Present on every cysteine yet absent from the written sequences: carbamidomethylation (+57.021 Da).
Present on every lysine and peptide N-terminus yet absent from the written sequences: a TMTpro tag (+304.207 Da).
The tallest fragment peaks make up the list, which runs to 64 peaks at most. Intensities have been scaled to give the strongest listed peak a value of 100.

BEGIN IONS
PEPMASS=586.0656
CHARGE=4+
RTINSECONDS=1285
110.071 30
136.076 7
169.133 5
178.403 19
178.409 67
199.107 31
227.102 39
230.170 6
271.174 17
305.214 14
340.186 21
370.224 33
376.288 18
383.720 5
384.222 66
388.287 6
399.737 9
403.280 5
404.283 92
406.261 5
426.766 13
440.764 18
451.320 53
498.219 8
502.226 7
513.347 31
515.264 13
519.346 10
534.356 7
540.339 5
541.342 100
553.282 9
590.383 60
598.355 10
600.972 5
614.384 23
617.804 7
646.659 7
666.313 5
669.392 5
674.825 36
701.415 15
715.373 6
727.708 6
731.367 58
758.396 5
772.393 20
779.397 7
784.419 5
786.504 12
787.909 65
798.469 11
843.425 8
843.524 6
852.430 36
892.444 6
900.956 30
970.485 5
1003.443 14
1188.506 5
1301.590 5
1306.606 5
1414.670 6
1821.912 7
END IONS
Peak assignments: y1 at 451.320, y2 at 614.384, y3 at 701.415, y4 at 798.469, y4^2 at 399.737, y8^2 at 617.804, y9^2 at 674.825, y10^2 at 731.367, y11^2 at 787.909, y12^2 at 852.430, y13^2 at 900.956, y14^3 at 646.659, b1 at 404.283, b2 at 541.342, b2^2 at 271.174, b4^2 at 384.222, b5^2 at 440.764, b10^2 at 715.373, b11^2 at 772.393, y9-NH3^2 at 666.313, y11-NH3^2 at 779.397, y12-H2O^2 at 843.425, y13-NH3^2 at 892.444, a1 at 376.288, a2 at 513.347, internal PE-CO at 199.107, internal PE at 227.102, internal PEI at 340.186, immonium H at 110.071, immonium Y at 136.076, cleaved tag at 305.214
Interpretation: VHPEIINENGNPSYK and a sodium ion in place of a proton (+21.982 Da), position not fixed by the fragments
Confidence in the match: strong, 90%
Protein: Thioredoxin domain-containing protein 12 (TXNDC12, O95881)

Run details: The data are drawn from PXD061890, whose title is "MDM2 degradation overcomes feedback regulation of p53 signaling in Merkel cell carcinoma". Derived from Homo sapiens. The enzyme used for digestion was trypsin. Recorded with HCD fragmentation (instrument: Orbitrap Fusion Lumos).